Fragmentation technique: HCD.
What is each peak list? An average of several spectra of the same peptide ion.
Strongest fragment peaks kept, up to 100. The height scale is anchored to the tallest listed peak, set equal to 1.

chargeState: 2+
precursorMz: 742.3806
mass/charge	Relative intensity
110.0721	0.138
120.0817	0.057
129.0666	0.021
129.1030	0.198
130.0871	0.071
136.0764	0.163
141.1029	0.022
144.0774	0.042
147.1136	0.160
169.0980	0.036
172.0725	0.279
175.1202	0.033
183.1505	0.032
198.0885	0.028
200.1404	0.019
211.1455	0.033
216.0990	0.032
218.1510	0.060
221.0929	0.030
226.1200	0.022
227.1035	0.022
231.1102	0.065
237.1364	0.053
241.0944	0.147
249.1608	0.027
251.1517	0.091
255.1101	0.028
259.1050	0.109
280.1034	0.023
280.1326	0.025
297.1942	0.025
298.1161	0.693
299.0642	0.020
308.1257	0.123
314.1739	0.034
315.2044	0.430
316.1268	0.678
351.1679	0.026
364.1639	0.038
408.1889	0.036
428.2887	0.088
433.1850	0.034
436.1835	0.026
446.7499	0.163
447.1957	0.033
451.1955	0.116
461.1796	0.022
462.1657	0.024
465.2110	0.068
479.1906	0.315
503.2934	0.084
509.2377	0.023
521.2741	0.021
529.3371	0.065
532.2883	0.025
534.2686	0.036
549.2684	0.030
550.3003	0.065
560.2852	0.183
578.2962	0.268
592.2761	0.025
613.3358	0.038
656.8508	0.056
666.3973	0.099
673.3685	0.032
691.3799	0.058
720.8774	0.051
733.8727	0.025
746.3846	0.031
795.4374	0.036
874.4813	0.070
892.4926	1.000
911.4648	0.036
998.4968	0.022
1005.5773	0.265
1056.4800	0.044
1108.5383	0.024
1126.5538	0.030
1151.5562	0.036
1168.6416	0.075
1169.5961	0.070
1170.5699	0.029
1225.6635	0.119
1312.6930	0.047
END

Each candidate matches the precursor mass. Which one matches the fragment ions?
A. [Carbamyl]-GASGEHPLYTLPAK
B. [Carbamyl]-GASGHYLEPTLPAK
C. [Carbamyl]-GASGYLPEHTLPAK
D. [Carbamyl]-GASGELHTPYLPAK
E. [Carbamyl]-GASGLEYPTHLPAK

C - [Carbamyl]-GASGYLPEHTLPAK. Per candidate, the matched b and y ions number 15 for A, 15 for B, 22 for C, 15 for D and 15 for E.

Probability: 0.99
Matched peaks: 110.0721 (immonium H) | 129.1030 (y1-H2O) | 130.0871 (y1-NH3) | 136.0764 (immonium Y) | 141.1029 (int. PA-CO) | 144.0774 (a2) | 147.1136 (y1) | 169.0980 (int. PA) | 172.0725 (b2) | 183.1505 (int. LP-CO) | 198.0885 (int. ASG-H2O) | 200.1404 (y2-H2O) | 211.1455 (int. LP) | 216.0990 (int. ASG) | 218.1510 (y2) | 221.0929 (int. GY) | 227.1035 (int. PE) | 231.1102 (a3) | 241.0944 (b3-H2O) | 259.1050 (b3) | 297.1942 (y3-H2O) | 298.1161 (b4-H2O) | 308.1257 (int. SGY) | 315.2044 (y3) | 316.1268 (b4) | 364.1639 (int. PEH) | 428.2887 (y4) | 446.7499 (y8(2+)) | 451.1955 (a5) | 461.1796 (b5-H2O) | 465.2110 (int. PEHT) | 479.1906 (b5) | 503.2934 (y9(2+)) | 529.3371 (y5) | 578.2962 (int. PEHTL) | 592.2761 (b6) | 613.3358 (y11(2+)) | 656.8508 (y12(2+)) | 666.3973 (y6) | 733.8727 (precursor-NH3(2+)) | 795.4374 (y7) | 874.4813 (y8-H2O) | 892.4926 (y8) | 1005.5773 (y9) | 1056.4800 (b10) | 1151.5562 (b11-H2O) | 1168.6416 (y10) | 1225.6635 (y11) | 1312.6930 (y12)